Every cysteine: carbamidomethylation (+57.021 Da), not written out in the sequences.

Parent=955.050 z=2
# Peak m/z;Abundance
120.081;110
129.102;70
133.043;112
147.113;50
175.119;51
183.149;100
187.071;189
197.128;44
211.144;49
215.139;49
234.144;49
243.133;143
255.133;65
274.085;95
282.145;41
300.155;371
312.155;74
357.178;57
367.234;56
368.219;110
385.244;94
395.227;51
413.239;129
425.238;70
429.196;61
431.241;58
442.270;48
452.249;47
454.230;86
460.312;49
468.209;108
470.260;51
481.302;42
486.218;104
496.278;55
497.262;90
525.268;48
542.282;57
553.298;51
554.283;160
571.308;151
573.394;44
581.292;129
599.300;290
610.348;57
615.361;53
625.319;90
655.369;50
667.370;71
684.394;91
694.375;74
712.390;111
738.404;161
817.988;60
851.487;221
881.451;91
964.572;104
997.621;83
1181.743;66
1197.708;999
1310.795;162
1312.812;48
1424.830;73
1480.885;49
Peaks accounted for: 147.113 -> y1; 234.144 -> y2; 460.312 -> y4; 573.394 -> y5; 1197.708 -> y11; 1310.795 -> y12; 1480.885 -> y14; 187.071 -> b2; 300.155 -> b3; 429.196 -> b4; 486.218 -> b5; 599.300 -> b6; 712.390 -> b7; 129.102 -> y1-H2O; 282.145 -> b3-H2O; 468.209 -> b5-H2O; 581.292 -> b6-H2O; 694.375 -> b7-H2O; 571.308 -> a6; 684.394 -> a7; 183.149 -> int IP-CO; 197.128 -> int PV; 211.144 -> int IP; 215.139 -> int EL-CO; 243.133 -> int EL; 312.155 -> int PVD; 413.239 -> int LEGL; 425.238 -> int IPVD; 496.278 -> int PVDLA; 625.319 -> int PVDLAE
Peptide matches:
* GELEGLIPVDLAELLISK, probability 99%
Organism: Homo sapiens
Precursor neutral mass: 1908.085 Da
Residues whose order the peaks leave open: G1-E2, P8-E13

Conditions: In terms of species, the sample is from Homo sapiens. Conditions of this sample: material: cell line; strain: OVCA433. Digestion of the proteins employed trypsin. Fragmentation used: HCD.